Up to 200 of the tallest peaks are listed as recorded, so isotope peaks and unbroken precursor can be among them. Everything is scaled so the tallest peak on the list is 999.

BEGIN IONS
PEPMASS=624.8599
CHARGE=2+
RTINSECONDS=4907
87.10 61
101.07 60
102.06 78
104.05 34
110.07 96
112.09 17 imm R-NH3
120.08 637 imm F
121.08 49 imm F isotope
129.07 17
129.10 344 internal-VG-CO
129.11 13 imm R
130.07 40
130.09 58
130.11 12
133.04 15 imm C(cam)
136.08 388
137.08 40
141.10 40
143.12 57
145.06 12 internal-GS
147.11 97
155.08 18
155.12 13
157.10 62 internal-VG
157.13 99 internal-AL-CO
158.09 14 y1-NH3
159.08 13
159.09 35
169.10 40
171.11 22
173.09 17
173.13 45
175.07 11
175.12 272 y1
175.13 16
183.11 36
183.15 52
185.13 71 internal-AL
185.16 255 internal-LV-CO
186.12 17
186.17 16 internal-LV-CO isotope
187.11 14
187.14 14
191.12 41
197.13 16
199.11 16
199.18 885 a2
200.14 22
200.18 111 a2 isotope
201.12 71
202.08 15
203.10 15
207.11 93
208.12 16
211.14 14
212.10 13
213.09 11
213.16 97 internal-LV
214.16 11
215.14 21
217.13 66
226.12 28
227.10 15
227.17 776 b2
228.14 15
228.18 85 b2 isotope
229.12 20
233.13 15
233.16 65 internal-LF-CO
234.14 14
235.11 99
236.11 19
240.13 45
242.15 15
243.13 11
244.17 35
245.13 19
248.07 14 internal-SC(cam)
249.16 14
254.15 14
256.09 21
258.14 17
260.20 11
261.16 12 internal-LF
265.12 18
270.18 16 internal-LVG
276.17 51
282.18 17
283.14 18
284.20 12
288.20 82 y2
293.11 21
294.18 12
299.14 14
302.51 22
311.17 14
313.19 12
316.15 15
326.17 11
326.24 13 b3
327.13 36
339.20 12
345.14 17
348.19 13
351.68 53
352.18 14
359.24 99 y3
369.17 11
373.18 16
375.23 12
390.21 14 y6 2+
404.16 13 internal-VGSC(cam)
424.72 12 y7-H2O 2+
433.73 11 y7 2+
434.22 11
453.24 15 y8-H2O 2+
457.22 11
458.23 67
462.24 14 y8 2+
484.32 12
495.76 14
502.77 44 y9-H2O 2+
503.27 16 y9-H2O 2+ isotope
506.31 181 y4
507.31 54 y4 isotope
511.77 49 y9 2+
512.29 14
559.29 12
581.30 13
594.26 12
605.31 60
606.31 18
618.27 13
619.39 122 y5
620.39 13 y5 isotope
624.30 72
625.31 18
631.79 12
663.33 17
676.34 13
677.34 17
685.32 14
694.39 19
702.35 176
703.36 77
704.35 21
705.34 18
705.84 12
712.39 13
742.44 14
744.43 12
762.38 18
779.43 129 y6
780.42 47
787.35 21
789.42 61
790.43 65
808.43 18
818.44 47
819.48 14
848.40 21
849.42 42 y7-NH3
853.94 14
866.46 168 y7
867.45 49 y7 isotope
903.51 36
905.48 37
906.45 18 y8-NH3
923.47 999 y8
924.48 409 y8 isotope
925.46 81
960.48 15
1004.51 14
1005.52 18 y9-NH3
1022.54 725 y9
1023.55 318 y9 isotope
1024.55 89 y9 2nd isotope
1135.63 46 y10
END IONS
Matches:
* LLVGSC(cam)LFALR (prob. 99%)
Mods: carbamidomethylation on C6
Mass error: -0.6 ppm
Bonds covered: 10 of 10
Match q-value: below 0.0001
Measured neutral mass: 1247.705 Da

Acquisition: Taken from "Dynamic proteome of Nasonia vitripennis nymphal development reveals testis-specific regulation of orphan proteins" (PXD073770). The biological material was derived from Nasonia vitripennis. Proteins were subjected to digestion with trypsin. Measurements were performed with Q Exactive HF as the instrument.